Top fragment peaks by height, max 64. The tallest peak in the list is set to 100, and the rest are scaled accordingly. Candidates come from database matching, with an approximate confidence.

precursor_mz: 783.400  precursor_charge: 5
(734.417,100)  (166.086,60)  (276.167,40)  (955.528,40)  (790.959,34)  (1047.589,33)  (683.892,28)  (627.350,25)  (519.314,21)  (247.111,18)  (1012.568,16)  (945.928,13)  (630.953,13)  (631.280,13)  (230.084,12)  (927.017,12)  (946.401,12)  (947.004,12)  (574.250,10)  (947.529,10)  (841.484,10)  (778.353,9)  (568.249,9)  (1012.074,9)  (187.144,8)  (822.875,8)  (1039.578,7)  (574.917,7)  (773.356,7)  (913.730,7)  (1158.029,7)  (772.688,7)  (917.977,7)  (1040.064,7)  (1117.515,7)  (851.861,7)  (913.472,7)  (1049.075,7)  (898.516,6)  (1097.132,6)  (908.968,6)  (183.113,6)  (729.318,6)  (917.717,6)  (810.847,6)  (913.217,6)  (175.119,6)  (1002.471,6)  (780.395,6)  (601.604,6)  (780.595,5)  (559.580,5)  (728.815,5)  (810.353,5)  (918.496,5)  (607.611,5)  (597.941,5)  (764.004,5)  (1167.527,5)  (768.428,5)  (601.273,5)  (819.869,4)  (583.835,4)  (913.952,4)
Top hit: [Carbamyl]-MEETYYHHIYHTVAIEGNTLTLSEIRHILETR [90%]
Molecular formula: C173H266N48O54S; Bonds covered: 11 of 31; Protein match: Protein adenylyltransferase FICD (FICD, Q9BVA6); Residues: 219-250; Precursor neutral mass: 3911.964 Da
Fragment assignments: y1 = 175.119, y2 = 276.167, y6 = 768.428, y8²⁺ = 519.314, y9²⁺ = 583.835, y10²⁺ = 627.350, y11²⁺ = 683.892, y12²⁺ = 734.417, y13²⁺ = 790.959, y14²⁺ = 841.484, y16²⁺ = 927.017, b19³⁺ = 778.353, y16-NH3²⁺ = 918.496

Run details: Origin (species): Homo sapiens. Sample conditions: method: LC-MS/MS Q Exactive. Precursors were fragmented using HCD.